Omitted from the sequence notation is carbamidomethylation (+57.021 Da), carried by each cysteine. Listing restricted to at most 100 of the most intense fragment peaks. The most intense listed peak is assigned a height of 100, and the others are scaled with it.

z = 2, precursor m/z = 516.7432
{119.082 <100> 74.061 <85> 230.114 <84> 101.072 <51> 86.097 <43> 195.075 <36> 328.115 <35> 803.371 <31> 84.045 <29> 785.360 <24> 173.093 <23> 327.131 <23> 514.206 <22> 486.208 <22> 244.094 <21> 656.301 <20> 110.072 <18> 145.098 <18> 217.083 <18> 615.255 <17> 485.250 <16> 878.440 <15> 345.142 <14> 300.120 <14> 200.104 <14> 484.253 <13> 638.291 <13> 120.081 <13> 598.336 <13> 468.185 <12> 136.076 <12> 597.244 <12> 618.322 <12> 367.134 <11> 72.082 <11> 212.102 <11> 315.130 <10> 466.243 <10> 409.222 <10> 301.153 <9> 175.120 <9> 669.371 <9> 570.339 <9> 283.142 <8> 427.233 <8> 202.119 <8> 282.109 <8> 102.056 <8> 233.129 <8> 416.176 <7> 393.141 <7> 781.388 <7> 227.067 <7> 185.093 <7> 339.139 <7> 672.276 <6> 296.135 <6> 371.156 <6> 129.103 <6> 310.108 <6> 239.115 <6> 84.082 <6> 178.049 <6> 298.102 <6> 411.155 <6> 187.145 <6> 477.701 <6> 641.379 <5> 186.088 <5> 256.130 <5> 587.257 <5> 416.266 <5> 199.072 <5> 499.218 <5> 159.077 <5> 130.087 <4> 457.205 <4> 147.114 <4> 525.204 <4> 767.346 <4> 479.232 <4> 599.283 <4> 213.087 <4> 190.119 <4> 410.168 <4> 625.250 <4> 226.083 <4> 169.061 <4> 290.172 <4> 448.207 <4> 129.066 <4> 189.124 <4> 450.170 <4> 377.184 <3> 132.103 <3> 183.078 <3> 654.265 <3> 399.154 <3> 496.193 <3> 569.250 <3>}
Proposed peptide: TQFGDGHTGL (confidence 0.99)
Elemental formula: C44H65N13O16
Calculated monoisotopic mass: 1031.4672 Da
Explained intensity: 40%
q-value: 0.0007
Stretches of unproven order: T1-Q2
Matched peaks:
- 74.061: a1
- 84.045: imm Q-NH3
- 86.097: imm L/I
- 101.072: imm Q
- 110.072: imm H
- 120.081: imm F
- 132.103: y1
- 189.124: y2
- 202.119: a2
- 212.102: b2-H2O
- 213.087: b2-NH3
- 230.114: b2
- 290.172: y3
- 296.135: GHT internal
- 367.134: GDGH internal
- 377.184: b3
- 409.222: y4-H2O
- 427.233: y4
- 466.243: y5-H2O
- 484.253: y5
- 599.283: y6
- 638.291: y7-H2O
- 656.301: y7
- 785.360: y8-H2O
- 803.371: y8

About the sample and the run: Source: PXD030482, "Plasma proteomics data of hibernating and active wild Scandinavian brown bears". In terms of species, the sample is from Ursus arctos arctos. The sample: material: blood plasma (EDTA); extract: 50K MWCO filter permeate. Peptides were generated by digestion with trypsin. Instrument used: Q Exactive HF. Fragmentation used: HCD.